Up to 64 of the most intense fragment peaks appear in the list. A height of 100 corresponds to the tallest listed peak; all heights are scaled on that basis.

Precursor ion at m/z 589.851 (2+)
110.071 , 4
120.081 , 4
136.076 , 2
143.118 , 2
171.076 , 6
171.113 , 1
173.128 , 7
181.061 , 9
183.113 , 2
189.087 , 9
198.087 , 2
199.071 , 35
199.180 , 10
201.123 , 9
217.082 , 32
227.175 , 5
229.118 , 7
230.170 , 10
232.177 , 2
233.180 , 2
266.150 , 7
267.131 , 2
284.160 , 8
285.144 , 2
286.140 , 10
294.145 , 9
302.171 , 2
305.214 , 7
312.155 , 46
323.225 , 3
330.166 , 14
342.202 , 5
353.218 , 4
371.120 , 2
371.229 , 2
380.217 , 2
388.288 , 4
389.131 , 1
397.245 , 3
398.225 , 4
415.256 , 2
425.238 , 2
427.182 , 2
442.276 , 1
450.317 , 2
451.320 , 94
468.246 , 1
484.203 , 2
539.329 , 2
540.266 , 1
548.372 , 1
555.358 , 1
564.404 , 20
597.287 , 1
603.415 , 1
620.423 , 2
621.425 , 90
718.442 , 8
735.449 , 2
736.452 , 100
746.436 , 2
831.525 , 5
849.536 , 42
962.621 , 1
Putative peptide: ESILDGLK[TMTpro]
Chance of being right: 65%
Other candidates: ESLIDGIK[TMTpro] 35%
These differ only by I and L, which have the same mass.
Measured neutral mass: 1177.687 Da
Fragment ions for the first candidate: 451.320 is y1, 564.404 is y2, 621.425 is y3, 736.452 is y4, 849.536 is y5, 962.621 is y6, 217.082 is b2, 330.166 is b3, 603.415 is y3-H2O, 718.442 is y4-H2O, 831.525 is y5-H2O, 199.071 is b2-H2O, 312.155 is b3-H2O, 425.238 is b4-H2O, 540.266 is b5-H2O, 597.287 is b6-H2O, 189.087 is a2, 302.171 is a3, 143.118 is int. GL-CO, 171.113 is int. GL, 173.128 is int. SI-CO, 183.113 is int. SI-H2O, 199.180 is int. IL-CO, 201.123 is int. SI, 227.175 is int. IL, 229.118 is int. LD, 286.140 is int. LDG, 342.202 is int. ILD, 305.214 is tag ion

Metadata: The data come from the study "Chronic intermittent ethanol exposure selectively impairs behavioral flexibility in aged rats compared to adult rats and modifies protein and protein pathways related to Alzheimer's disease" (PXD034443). Sample from Rattus norvegicus. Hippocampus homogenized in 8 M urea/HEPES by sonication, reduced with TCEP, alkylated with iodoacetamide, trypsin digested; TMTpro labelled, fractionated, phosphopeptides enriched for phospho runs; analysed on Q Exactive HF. The proteins underwent trypsin digestion. Instrument for these spectra: Q Exactive HF.